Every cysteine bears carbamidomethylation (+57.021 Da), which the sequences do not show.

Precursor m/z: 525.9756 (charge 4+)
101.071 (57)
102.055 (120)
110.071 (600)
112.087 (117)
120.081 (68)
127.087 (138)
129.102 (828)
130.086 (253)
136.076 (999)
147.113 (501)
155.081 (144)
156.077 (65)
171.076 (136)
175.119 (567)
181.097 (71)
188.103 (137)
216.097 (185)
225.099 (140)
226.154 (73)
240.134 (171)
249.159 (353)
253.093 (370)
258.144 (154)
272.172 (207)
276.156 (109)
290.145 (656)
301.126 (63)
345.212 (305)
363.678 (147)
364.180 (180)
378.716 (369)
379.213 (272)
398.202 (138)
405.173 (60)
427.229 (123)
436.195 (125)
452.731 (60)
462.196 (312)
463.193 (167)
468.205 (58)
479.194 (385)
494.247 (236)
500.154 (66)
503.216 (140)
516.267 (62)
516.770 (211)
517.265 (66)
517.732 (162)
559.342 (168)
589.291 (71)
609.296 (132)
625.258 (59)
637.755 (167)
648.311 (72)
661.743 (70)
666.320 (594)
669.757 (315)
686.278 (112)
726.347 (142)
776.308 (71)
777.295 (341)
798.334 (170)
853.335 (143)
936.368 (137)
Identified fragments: y1 +R at 175.119, y2 +D at 290.145, y3 +D at 405.173, y4 +G at 462.196, y5 +Y at 625.258, y8 +GGN at 853.335, y13++ at 669.757, y14+++ +P at 479.194, b2 +KP at 226.154, b4 +DG at 398.202, b7 +PGG at 609.296, b8 +G at 666.320, y13-CH4SO++ at 637.755, b8-H2O at 648.311, int(PGGSH) at 436.195, imm(H) at 110.071, imm(R-NH3) at 112.087, imm(Y) at 136.076
Hits: {"KPDGPGGGPGGSHM[Oxidation]GGNYGDDR": "secure"}
Precursor mass error: +0.8 ppm; Cleavages seen: 11 of 21; Source protein: RNA-binding protein FUS (FUS, P35637); Species: Homo sapiens

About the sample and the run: The sample was obtained from Homo sapiens. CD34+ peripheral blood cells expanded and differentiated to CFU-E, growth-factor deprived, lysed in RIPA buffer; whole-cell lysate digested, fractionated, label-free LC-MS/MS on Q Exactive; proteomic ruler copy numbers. Sample details: strain: primary erythroid progenitor (CFU-E) cells; material: whole cell lysate; clinical group: healthy donor; treatment: unstimulated, growth factor deprived; method: label-free LC-MS/MS, Q Exactive. Fragmentation mode: HCD.